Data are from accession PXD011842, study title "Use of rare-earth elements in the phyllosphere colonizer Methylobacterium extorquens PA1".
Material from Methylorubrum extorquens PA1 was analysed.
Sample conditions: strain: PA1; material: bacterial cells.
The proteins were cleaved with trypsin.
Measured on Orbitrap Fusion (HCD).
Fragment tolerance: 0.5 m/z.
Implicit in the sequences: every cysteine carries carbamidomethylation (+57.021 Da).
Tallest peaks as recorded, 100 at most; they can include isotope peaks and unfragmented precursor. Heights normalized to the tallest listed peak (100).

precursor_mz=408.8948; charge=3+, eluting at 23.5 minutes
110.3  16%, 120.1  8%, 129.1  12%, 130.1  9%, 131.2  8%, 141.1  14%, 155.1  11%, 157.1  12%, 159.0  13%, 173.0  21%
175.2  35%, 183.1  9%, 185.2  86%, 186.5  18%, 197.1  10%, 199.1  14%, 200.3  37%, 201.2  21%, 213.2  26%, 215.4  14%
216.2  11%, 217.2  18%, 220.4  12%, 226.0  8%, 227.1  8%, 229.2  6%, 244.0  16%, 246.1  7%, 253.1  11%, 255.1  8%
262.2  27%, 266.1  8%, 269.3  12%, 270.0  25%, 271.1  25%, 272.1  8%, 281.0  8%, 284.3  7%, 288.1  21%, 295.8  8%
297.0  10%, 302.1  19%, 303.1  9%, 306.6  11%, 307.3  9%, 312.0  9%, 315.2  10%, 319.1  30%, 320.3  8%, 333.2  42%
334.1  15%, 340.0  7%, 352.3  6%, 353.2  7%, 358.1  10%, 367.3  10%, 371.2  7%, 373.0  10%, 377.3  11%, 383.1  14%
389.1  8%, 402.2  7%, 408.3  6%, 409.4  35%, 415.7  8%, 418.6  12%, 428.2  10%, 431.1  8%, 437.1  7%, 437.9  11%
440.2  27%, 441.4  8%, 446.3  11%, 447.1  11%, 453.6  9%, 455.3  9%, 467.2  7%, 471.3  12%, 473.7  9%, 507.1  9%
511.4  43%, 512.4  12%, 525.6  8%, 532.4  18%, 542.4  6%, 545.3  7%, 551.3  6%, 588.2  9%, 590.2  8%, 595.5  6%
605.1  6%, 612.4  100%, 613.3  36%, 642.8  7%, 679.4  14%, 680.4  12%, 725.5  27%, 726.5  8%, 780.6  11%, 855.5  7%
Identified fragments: 612.4 = y6, 185.2 = a2, 511.4 = y5, 613.3 = y6+i, 175.2 = y1, 725.5 = y7, 440.2 = y4, 213.2 = b2, 383.1 = y3, 512.4 = y5+i, 471.3 = y9²⁺, 507.1 = y10²⁺, 441.4 = y4+i, 726.5 = y7+i, 371.2 = b4, 284.3 = b3, 246.1 = y2, 353.2 = b4-H2O, 229.2 = y2-NH3
Interpretation: VIASEITAGHAR - confident
Modifications: none
Chemical formula: C52H89N17O17
Precursor error: +0.3 ppm
Share of listed intensity explained: 32%
Precursor neutral mass: 1223.663 Da
Order taken from the database: V1-I2